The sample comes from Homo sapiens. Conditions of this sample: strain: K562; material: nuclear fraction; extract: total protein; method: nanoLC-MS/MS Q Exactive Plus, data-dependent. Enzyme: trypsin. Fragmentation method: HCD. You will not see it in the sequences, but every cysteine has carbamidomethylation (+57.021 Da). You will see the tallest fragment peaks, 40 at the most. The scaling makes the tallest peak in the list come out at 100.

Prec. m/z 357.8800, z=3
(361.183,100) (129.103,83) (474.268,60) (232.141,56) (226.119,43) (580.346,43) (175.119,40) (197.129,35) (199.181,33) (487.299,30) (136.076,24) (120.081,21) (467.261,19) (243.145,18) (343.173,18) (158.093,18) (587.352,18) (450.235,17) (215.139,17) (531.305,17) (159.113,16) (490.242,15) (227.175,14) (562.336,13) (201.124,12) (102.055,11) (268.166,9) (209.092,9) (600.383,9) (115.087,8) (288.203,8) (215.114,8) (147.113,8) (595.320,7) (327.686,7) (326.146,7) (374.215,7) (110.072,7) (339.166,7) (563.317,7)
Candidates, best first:
1. ELNKILEGR [high]
Modifications: none | Molecular formula: C46H82N14O15 | Precursor mass error: +9.1 ppm | Protein match: Dihydrolipoyllysine-residue acetyltransferase component of pyruvate dehydrogenase complex, mitochondrial (DLAT, P10515) | Protein positions: 463-471 | Neutral mass: 1070.618 Da | Stretches of unproven order: E1-K4
Peaks accounted for: 361.183 -> y(3) | 474.268 -> y(4) | 232.141 -> y(2) | 580.346 -> b(5)-H2O | 175.119 -> y(1) | 199.181 -> int. IL-CO | 467.261 -> b(4)-H2O | 243.145 -> int. NK | 343.173 -> y(3)-H2O | 158.093 -> y(1)-NH3 | 587.352 -> y(5) | 215.139 -> a(2) | 227.175 -> int. IL | 102.055 -> a(1) | 215.114 -> y(2)-NH3 | 339.166 -> b(3)-H2O